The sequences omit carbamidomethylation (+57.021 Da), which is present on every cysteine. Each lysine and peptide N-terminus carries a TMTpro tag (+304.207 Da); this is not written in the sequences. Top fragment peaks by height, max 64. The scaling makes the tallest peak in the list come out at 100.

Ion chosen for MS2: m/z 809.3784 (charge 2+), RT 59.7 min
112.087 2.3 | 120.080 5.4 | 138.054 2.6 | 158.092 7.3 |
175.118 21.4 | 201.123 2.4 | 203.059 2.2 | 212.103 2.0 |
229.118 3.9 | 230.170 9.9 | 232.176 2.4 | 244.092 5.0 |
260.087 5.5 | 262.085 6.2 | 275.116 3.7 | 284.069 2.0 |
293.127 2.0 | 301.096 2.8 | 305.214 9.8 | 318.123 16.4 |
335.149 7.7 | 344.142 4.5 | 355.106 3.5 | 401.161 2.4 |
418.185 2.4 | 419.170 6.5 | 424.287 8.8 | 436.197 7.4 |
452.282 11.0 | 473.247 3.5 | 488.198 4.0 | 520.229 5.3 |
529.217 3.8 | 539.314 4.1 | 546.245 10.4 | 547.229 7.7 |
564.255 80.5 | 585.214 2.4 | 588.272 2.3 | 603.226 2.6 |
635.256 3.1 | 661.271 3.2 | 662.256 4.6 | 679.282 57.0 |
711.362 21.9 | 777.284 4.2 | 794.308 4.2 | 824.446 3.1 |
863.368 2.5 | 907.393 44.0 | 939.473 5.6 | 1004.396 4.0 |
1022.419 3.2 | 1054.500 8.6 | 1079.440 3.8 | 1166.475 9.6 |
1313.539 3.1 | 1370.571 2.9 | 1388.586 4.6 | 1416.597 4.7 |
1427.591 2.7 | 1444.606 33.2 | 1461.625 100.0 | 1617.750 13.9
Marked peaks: 112.087 Imm-R-17; 120.080 Imm-F; 158.092 y1-17; 175.118 y1; 201.123 int(DL-28); 229.118 int(DL); 244.092 int(DQ); 260.087 int(SGD); 262.085 int(TC); 305.214 tag ion; 318.123 y2-17; 335.149 y2; 344.142 int(DLD); 418.185 y3-18; 419.170 y3-17; 424.287 a1; 436.197 y3; 452.282 b1; 539.314 b2; 546.245 y4-18; 547.229 y4-17; 564.255 y4; 661.271 y5-18; 662.256 y5-17; 679.282 y5; 711.362 b4; 777.284 y6-17; 794.308 y6; 824.446 b5; 907.393 y7; 939.473 b6; 1022.419 y8; 1054.500 b7; 1079.440 y9; 1166.475 y10; 1617.750 prec
First choice: FSGDLDDQTCR
Probability: 99%
Mods: only the fixed ones
Elemental formula: C60[13C]7H105N17[15N]2O25S
Monoisotopic mass: 1616.7425 Da
Matched intensity: 66%
Bonds covered: 10 of 10
Measured neutral mass: 1616.742 Da
Residues whose order the peaks leave open: none

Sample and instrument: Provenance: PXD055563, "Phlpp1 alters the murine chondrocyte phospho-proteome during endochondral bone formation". Sample source (organism): Mus musculus. The sample: material: chondrocytes; extract: total protein (unenriched); fraction: 06. The proteins were cleaved with trypsin. Note that the instrument was Orbitrap Fusion Lumos.